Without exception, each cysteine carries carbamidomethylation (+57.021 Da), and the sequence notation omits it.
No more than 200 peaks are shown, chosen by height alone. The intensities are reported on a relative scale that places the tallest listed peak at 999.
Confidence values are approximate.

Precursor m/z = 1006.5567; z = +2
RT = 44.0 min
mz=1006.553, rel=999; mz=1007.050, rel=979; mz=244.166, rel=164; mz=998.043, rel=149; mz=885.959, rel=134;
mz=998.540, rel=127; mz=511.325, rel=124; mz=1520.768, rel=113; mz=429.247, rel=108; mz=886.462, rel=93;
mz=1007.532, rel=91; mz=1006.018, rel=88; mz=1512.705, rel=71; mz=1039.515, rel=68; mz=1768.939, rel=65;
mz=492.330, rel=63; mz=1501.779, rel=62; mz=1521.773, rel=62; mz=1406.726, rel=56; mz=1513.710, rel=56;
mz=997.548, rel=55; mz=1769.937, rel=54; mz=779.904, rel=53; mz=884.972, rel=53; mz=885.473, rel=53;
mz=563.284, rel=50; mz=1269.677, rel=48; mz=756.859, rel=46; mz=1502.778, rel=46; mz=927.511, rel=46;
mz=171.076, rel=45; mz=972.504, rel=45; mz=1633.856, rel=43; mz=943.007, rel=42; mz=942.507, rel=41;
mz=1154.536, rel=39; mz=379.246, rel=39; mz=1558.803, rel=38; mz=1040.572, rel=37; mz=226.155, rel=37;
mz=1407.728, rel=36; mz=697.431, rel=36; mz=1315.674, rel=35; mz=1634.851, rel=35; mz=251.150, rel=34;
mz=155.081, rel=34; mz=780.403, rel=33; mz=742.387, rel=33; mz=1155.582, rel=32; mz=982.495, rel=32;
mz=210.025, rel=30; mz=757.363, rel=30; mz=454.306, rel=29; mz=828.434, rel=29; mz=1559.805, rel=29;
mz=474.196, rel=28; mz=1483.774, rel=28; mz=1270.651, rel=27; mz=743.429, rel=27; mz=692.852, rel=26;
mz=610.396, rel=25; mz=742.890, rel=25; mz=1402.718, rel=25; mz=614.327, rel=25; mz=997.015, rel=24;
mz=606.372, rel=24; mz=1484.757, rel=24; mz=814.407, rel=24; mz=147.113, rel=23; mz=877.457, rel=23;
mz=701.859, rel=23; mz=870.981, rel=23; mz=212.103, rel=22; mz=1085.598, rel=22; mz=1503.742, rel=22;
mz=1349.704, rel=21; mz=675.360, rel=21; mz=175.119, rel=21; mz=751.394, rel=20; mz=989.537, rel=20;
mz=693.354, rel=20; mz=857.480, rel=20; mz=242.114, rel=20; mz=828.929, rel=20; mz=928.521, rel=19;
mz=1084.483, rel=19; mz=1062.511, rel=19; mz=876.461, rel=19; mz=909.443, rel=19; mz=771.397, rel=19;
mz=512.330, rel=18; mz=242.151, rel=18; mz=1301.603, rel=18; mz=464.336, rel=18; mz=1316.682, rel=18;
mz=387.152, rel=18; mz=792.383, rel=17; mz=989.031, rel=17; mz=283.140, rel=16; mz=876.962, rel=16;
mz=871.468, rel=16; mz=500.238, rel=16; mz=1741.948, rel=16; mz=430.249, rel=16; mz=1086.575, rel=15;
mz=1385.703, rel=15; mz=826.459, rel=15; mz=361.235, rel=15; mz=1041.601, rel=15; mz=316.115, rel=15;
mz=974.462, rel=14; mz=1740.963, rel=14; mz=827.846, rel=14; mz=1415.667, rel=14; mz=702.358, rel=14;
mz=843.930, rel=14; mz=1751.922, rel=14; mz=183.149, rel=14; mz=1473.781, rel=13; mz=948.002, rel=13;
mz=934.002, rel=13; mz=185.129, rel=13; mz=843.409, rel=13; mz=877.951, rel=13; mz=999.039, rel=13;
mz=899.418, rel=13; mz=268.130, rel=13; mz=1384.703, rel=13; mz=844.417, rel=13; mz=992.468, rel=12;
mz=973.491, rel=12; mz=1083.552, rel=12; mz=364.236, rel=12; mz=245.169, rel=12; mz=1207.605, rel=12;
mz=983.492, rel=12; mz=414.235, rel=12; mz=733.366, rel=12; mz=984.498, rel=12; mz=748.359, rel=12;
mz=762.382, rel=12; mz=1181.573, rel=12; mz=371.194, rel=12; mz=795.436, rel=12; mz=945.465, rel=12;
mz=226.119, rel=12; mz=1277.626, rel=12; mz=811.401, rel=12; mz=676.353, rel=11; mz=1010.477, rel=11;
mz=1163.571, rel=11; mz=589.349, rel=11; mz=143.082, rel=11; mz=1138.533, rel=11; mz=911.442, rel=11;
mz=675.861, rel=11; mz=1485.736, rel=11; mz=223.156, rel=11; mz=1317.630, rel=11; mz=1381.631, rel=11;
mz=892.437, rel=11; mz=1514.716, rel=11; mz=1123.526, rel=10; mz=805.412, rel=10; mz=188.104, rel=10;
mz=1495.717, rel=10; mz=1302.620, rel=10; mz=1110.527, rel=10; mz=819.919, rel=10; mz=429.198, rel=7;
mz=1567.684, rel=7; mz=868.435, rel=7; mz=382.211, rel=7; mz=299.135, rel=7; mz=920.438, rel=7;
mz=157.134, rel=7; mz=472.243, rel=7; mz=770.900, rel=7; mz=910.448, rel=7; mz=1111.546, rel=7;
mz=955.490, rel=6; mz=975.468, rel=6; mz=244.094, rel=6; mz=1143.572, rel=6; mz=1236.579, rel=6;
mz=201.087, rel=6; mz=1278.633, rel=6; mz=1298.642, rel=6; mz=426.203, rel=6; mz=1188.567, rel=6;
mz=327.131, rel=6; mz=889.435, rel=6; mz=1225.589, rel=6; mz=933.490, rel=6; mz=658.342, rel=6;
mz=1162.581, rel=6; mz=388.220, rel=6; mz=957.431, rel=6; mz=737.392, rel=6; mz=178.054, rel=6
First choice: KLHINHNN[+0.9840]LTESVGPLPK
Match probability: 0.85
Calculated monoisotopic mass: 2011.0851 Da | Error: +6.8 ppm | Explained intensity: 70% | Organism: Homo sapiens | Precursor neutral mass: 2011.099 Da
Peak assignments: y1 (147.113), y2 (244.166), y4 (454.306), y5 (511.325), y6 (610.396), y7 (697.431), y8 (826.459), y9 (927.511), y12 (1269.677), y13 (1406.726), y14 (1520.768), y15 (1633.856), y16^2+ (885.959), y17^2+ (942.507), b3 (379.246), b4 (492.330), b5 (606.372), b6 (743.429), b7 (857.480), b8 (972.504), b9 (1085.598), b11 (1315.674), b11^2+ (658.342), b12 (1402.718), b12^2+ (701.859), b13 (1501.779), b13^2+ (751.394), b14 (1558.803), b14^2+ (779.904), b15^2+ (828.434), b16 (1768.939), b16^2+ (884.972), b17^2+ (933.490), y2-H2O (226.155), y14-NH3 (1503.742), y16-NH3^2+ (877.457), y17-NH3^2+ (934.002), b3-H2O (361.235), b5-NH3 (589.349), b8-NH3 (955.490), b11-NH3 (1298.642), b12-H2O (1384.703), b12-NH3 (1385.703), b12-H2O^2+ (692.852), b13-H2O (1483.774), b13-NH3 (1484.757), b13-H2O^2+ (742.387), b14-H2O^2+ (770.900), b14-NH3^2+ (771.397), b15-NH3^2+ (819.919), b16-NH3 (1751.922), b16-NH3^2+ (876.461), a4 (464.336), a13 (1473.781), precursor-H2O^2+ (997.548), precursor-NH3^2+ (998.043), precursor^2+ (1006.553), int(GP) (155.081), int(LH-CO) (223.156), int(LH) (251.150), int(LHI) (364.236), y2 isotope (245.169), y5 isotope (512.330), b12-H2O^2+ isotope (693.354), b12^2+ isotope (702.358), b13-H2O^2+ isotope (742.890), b14^2+ isotope (780.403), b15^2+ isotope (828.929), b16-NH3^2+ isotope (876.962), y16-NH3^2+ isotope (877.951), b16^2+ isotope (885.473), y16^2+ isotope (886.462), y9 isotope (928.521), y17^2+ isotope (943.007), precursor-NH3^2+ isotope (998.540), precursor-NH3^2+ 2nd isotope (999.039), precursor^2+ isotope (1007.050), b11 isotope (1316.682), y13 isotope (1407.728), b13 isotope (1502.778), y14 isotope (1521.773), b14 isotope (1559.805), y15 isotope (1634.851), b16 isotope (1769.937)

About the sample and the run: The sample derives from Homo sapiens. Conditions of this sample: material: lung tissue; clinical group: lung adenocarcinoma tumor; method: nanoLC-MS/MS, Q Exactive Plus, data-dependent, label-free. The protease here was trypsin. Peptide fragmentation: HCD.